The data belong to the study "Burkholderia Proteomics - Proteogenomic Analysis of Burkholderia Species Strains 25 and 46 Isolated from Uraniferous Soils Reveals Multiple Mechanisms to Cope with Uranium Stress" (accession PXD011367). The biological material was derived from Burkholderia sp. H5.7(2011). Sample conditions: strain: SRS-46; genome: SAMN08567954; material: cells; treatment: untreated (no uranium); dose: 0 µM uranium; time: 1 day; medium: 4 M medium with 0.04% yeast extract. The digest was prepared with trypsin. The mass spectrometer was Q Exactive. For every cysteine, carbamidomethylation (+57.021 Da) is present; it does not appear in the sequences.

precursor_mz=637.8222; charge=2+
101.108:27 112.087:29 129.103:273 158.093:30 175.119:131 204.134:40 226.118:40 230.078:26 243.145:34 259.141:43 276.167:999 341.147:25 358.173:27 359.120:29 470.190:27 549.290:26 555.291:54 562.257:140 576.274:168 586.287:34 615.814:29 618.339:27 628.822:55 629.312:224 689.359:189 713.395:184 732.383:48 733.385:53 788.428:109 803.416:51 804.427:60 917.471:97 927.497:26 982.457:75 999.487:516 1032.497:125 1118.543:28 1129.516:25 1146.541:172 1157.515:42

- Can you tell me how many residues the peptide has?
  Number of residues: 11.

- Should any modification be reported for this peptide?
  No.

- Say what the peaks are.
  175.119	y1 +R
276.167	y2 +T
576.274	y5 +GNE
689.359	y6 +I
788.428	y7 +V
917.471	y8 +E
1032.497	y9 +D
1146.541	y10 +N
243.145	b2 +KN
358.173	b3 +D
586.287	b5 +EV
158.093	y1-NH3
259.141	y2-NH3
1129.516	y10-NH3
226.118	b2-NH3
341.147	b3-NH3
470.190	b4-NH3
982.457	b9-NH3
101.108	a1
628.822	parent-H2O²⁺
629.312	parent-NH3²⁺
230.078	int(ND)
359.120	int(NDE)
112.087	imm(R-NH3)

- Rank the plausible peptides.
  KNDEVIGNETR
Reliability: 0.99

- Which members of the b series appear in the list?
  b2, b3 and b5.

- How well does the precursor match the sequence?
  The calculated m/z equals 637.8204; accordingly, the error equals +2.8 ppm.